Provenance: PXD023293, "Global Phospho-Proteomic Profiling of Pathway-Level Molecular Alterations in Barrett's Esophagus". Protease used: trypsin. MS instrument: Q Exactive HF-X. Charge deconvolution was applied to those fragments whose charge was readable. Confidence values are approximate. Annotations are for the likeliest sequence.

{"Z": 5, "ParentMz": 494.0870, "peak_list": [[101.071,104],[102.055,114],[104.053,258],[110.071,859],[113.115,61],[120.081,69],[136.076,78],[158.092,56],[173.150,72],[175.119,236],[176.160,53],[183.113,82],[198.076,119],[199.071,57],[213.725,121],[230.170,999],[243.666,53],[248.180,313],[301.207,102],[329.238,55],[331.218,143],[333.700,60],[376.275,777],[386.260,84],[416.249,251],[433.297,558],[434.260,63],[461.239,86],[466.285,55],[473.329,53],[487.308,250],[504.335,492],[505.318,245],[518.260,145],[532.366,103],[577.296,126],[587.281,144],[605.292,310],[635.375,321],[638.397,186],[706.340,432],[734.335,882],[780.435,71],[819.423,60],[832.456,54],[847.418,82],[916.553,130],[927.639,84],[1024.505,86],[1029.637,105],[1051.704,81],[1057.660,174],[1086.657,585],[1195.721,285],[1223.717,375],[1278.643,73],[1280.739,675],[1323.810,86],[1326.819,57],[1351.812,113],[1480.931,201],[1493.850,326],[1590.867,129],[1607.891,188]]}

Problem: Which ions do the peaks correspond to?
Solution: 376.275 y1+ +K(tmt) | 433.297 y2+ +G | 532.366 y3+ +V | 916.553 b4+ | 1029.637 b5+ +L | 1086.657 b6+ +G | 1223.717 b7+ +H | 1280.739 b8+ +G | 1493.850 b10+ +VN | 1607.891 b11+ +N | 1590.867 b11-NH3+ | 331.218 a1+ | 1195.721 a7+ | 101.071 imm. Q | 102.055 imm. E | 110.071 imm. H | 230.170 intact tag

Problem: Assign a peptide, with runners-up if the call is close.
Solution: {"(tmt)-EAEK(tmt)LGHGVNNAAGQVGK(tmt)": "98%"}